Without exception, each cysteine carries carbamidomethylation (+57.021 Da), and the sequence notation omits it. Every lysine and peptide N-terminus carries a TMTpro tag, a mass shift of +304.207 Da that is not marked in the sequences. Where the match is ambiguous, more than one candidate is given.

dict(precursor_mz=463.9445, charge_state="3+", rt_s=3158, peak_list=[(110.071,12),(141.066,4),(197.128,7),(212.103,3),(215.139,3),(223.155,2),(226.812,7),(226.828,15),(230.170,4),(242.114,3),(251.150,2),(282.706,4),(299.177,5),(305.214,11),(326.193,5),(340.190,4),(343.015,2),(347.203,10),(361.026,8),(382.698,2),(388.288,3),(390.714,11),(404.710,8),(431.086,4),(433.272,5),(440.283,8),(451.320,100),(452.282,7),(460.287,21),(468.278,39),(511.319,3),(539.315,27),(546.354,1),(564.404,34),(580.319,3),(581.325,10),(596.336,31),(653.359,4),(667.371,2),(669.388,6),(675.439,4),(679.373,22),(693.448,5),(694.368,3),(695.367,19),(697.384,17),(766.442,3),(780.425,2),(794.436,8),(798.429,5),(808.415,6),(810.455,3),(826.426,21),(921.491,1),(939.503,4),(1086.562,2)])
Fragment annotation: y1+ +K at 451.320, y2+ +L at 564.404, y2++ at 282.706, y3+ +E at 693.448, b1+ +Y at 468.278, b2+ +A at 539.315, b3+ +G at 596.336, b4+ +T at 697.384, b5+ +E at 826.426, b6+ +L at 939.503, y3-H2O+ at 675.439, b4-H2O+ at 679.373, b5-H2O+ at 808.415, a1+ at 440.283, a2+ at 511.319, a4+ at 669.388, a5+ at 798.429, tag ion at 305.214
Plausible peptides:
1. YAGTELK 0.99
Modified residues: only the fixed ones | Theoretical neutral mass: 1388.8161 Da | Precursor error: -3.2 ppm | Bonds covered: 6 of 6
Probably mixed in: FENVHLATR, 3+, precursor 464.26. Ions: y3+ at 347.203, y4+ at 460.287, b2+ at 581.325, b3+ at 695.367, b4+ at 794.436, y7+ at 810.455

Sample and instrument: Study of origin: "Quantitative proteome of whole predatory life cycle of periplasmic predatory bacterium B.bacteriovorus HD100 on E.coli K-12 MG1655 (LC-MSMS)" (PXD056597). Sample organism: Bdellovibrio bacteriovorus HD100. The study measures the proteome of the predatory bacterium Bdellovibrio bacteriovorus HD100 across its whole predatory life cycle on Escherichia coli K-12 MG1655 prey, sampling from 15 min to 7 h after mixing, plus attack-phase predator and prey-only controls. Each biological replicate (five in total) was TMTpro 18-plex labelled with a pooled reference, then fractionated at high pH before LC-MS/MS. The sample: strain: HD100 and K-12 MG1655; material: cell pellet; genotype: wild type; medium: Ca/HEPES buffer. The peptides result from digestion with trypsin. Note that the instrument was Orbitrap Fusion Lumos.